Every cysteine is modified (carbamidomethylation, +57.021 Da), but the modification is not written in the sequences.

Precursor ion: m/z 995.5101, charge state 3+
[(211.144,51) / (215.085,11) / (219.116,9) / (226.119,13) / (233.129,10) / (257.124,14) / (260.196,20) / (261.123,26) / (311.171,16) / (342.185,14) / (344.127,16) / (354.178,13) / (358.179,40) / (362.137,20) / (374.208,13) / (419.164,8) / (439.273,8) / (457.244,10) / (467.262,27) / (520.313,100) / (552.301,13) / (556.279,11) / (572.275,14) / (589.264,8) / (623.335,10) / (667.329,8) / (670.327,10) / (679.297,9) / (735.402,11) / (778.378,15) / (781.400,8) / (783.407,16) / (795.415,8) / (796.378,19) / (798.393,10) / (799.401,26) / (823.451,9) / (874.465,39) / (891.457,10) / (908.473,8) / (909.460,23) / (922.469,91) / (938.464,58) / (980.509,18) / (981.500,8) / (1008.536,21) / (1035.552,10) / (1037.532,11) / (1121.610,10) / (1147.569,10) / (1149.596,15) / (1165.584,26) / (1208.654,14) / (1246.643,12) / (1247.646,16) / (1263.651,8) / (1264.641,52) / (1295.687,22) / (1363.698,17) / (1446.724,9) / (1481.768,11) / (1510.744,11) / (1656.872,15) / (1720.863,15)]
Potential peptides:
#1 GAGPALN[+0.9840]DVLAGQVPIM[+15.9949]VDNLPSSMPYIK	very likely, 95%
Modified residues: deamidation on N7 and oxidation on M17
Molecular formula: C132H214N32O42S2
Monoisotopic mass: 2983.5035 Da
Matched intensity: 64%
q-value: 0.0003
Protein match: Extra-cytoplasmic Solute Receptor protein (bug, Q1LR19)
Location: 188-216
Observed mass: 2983.508 Da
Residues whose order the peaks leave open: G1-A5, N7-V9, P15-I16, P22-M25, P26-Y27, I28-K29
Ion assignments: y4 at 520.31, y8 at 922.47, b14 at 1264.64, internal-PI at 211.14, internal-PIM[+15.9949] at 358.18, b6 at 467.26, internal-PY at 261.12, b13 at 1165.58, b10 at 909.46, internal-M[+15.9949]VD at 362.14, y2 at 260.20, b9 at 796.38, b11 at 980.51, y12 at 1363.70, b14-NH3 at 1247.65, y15-CH4SO at 1656.87, b18 at 1720.86, y10 at 1149.60, b9-H2O at 778.38, internal-AGQ at 257.12, internal-PIM[+15.9949]VD at 572.28, b5 at 354.18, internal-PYI at 374.21, internal-AGP at 226.12, b14-H2O at 1246.64, b12 at 1037.53, y13 at 1510.74, internal-PY-CO at 233.13, y9 at 1035.55, b13-H2O at 1147.57, b10-H2O at 891.46, internal-VPIM[+15.9949] at 457.24, b8-H2O at 679.30, y13-CH4SO at 1446.72

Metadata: The material is from Cupriavidus metallidurans CH34. Recorded for this sample: medium: Tris-buffered mineral salt medium with sodium gluconate. Protein cleavage by trypsin. Instrument used: Orbitrap Exploris 480. Fragmentation used: HCD.